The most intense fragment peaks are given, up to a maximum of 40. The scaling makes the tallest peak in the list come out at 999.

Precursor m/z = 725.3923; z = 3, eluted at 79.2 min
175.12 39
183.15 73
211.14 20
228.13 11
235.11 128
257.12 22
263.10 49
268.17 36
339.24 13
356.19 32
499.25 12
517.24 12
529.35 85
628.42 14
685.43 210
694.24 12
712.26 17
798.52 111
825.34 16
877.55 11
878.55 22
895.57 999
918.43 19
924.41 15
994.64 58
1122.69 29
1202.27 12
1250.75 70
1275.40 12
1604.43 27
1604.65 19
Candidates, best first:
1. DFYGGN(deam)GIVGAQVPLGVGIALR 90%
Elemental formula: C99H156N26O29
Ion assignments: 895.57 is y9 | 685.43 is y7 | 235.11 is a2 | 798.52 is y8 | 529.35 is y5 | 183.15 is int(PL-CO) | 1250.75 is y13 | 994.64 is y10 | 263.10 is b2 | 175.12 is y1 | 268.17 is int(PLG) | 356.19 is int(VGAQ) | 1122.69 is y11 | 878.55 is y9-NH3 | 257.12 is int(GAQ) | 211.14 is int(PL) | 712.26 is b7 | 825.34 is b8 | 924.41 is b9 | 628.42 is y6 | 694.24 is b7-H2O | 228.13 is int(QV)

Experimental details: Species of origin: Schistosoma mansoni. Recorded for this sample: material: esophageal fragment; time: adult, 45 days after mouse infection. The digestion used trypsin.